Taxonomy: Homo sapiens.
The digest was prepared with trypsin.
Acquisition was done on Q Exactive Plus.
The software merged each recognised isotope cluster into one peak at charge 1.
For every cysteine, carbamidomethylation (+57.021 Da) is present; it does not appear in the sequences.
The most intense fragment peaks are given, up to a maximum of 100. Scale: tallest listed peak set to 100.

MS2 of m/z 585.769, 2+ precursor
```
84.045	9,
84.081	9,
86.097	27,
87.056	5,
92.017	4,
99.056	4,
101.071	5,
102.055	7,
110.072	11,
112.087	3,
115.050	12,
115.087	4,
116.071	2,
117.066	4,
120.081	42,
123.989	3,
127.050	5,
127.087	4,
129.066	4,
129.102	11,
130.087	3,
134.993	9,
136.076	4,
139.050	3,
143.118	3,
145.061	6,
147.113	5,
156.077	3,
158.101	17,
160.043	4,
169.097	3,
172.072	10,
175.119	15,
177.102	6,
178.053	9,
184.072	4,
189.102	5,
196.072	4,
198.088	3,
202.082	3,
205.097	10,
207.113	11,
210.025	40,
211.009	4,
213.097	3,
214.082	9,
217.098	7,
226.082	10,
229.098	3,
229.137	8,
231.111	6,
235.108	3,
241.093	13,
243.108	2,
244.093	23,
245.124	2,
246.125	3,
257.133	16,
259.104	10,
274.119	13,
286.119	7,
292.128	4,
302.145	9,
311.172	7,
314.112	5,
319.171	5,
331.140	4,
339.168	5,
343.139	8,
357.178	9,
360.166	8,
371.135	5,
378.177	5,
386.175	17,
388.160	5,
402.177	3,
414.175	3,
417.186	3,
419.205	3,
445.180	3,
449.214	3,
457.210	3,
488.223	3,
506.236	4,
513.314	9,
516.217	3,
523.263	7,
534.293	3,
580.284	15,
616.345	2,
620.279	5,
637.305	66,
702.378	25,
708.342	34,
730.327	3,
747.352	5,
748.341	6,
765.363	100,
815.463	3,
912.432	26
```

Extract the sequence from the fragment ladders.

The precursor is at m/z 585.769, its charge is 2+, and its neutral mass is 1169.523 Da.

y ladder, read from the C-terminal end, beginning with water plus a proton (19.018):
y1 175.119: +156.101 = R
y3 319.171: +144.052 = a gap consistent with G + S
y5 523.263: +204.092 = a gap consistent with F + G
y6 580.284: +57.021 = G
y7 637.305: +57.021 = G
y8 708.342: +71.037 = A
y9 765.363: +57.021 = G
y10 912.432: +147.069 = F
Mass difference, last y ion to MH+: 258.10 = perhaps E + E

The b series goes from the N-terminus, and its starting value is a proton (1.007):
b? 115.050: +114.043 = perhaps N, or G + G
b? 172.072: +57.022 = G
b? 259.104: +87.032 = S

Sequence with mass gaps: <114.043>GSFGAGG<204.092><144.052>R.

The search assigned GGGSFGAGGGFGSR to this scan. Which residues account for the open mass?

GG weighs 114.043, for the gap of 114.043.
GF weighs 204.090, for the gap of 204.092.
GS weighs 144.053, for the gap of 144.052.
Calculated mass 1169.521 Da; observed 1169.523 Da.

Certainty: firm
Fragment annotation: y1 +R = 175.119; y3 +GS = 319.171; y5 +GF = 523.263; y6 +G = 580.284; y7 +G = 637.305; y8 +A = 708.342; y9 +G = 765.363; y10 +F = 912.432; b2 +GG = 115.050; b3 +G = 172.072; b4 +S = 259.104; y2-NH3 = 245.124; y3-NH3 = 302.145; y4-NH3 = 449.214; y5-NH3 = 506.236; y7-NH3 = 620.279; y9-H2O = 747.352; y9-NH3 = 748.341; b4-H2O = 241.093; b5-H2O = 388.160; b6-H2O = 445.180; b7-H2O = 516.217; a2 = 87.056; a4 = 231.111; internal-GA-CO = 101.071; internal-GS-CO = 117.066; internal-GS-H2O = 127.050; internal-GA = 129.066; internal-GS = 145.061; internal-FG-CO = 177.102; internal-GGS-H2O = 184.072; internal-GGS = 202.082; internal-FG = 205.097; internal-SF-CO = 207.113; internal-SF-H2O = 217.098; internal-SF = 235.108; internal-GAGG = 243.108; internal-GSF-H2O = 274.119; internal-GSF = 292.128; Imm-R-NH3 = 112.087; Imm-F = 120.081